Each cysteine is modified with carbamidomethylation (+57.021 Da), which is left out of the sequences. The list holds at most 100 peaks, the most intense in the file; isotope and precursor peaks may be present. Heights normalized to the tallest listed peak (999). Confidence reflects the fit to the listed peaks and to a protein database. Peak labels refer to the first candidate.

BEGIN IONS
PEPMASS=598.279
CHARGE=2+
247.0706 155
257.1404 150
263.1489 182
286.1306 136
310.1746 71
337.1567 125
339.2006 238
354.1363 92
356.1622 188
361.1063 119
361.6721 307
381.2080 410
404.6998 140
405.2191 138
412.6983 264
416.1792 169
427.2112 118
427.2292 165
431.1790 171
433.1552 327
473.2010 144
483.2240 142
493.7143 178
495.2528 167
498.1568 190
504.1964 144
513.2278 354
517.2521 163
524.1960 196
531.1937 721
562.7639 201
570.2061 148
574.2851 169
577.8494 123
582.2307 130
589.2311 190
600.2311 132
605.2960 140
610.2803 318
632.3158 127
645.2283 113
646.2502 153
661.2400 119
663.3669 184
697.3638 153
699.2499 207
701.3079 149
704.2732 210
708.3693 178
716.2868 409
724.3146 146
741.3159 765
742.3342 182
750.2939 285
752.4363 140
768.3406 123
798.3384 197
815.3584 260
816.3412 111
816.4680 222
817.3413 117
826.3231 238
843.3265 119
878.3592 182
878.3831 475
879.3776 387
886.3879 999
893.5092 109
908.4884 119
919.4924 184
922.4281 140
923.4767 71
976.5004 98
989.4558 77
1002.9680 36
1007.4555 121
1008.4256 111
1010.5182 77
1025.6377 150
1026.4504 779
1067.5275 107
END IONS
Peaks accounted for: 310.17 -> y2 +YK, 381.21 -> y3 +A, 495.25 -> y4 +N, 610.28 -> y5 +D, 741.32 -> y6 +M, 878.38 -> y7 +H, 513.23 -> y8(2+) +F, 562.76 -> y9(2+) +V, 701.31 -> b6, 815.36 -> b7 +N, 886.39 -> b8 +A, 431.18 -> y7-17(2+), 1007.46 -> y8-18, 1008.43 -> y8-17
Peptide: AVFHMDNAYK [99%]
PTMs: none | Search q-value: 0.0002 | Source protein: Xanthine dehydrogenase/oxidase (Xdh, Q00519) | Location: 884-893 | Protein's organism: Mus musculus | Observed mass: 1194.543 Da | Order not fixed by the main ion series: Y9-K10

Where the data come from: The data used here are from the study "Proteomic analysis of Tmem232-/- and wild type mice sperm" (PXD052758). This one is from Mus musculus. Proteins were digested with trypsin. Note that the instrument was timsTOF Pro. These are deconvoluted peaks, so an ion of higher charge, the precursor included, can appear at its 1+ m/z.